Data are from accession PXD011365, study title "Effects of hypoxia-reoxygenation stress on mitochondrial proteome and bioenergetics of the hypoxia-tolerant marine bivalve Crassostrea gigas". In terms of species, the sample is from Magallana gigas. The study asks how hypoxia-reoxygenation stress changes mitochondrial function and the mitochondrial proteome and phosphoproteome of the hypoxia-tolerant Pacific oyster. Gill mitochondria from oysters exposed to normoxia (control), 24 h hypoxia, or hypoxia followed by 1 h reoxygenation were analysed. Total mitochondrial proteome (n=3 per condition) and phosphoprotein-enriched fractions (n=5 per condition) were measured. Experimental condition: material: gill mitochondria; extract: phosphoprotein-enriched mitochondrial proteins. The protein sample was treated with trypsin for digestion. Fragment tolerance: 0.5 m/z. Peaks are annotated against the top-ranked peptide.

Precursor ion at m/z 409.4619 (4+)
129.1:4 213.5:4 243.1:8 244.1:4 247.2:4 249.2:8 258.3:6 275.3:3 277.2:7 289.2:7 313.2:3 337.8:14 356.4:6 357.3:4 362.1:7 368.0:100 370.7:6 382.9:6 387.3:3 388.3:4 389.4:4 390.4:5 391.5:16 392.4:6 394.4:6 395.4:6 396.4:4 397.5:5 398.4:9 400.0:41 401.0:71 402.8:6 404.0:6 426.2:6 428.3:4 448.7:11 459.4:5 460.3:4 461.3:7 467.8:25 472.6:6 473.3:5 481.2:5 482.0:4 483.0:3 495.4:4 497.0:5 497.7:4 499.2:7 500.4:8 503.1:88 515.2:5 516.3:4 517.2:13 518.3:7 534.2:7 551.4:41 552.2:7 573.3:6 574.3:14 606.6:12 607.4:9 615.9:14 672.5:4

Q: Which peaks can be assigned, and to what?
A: y2 (289.2), y3 (426.2), y5 2+ (337.8), y9 2+ (551.4), y9 3+ (368.0), y10 2+ (615.9), y11 3+ (448.7), b4 (534.2), b4-NH3 (517.2), y8 2+ or y12 3+ (503.1)

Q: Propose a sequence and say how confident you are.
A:
#1 KYLEPSKDFTHNR: 99%

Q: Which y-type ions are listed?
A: y2, y3, y5, y9, y10 and y11.

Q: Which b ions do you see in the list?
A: b4.

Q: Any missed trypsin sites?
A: Uncut after K1 and K7; total 2.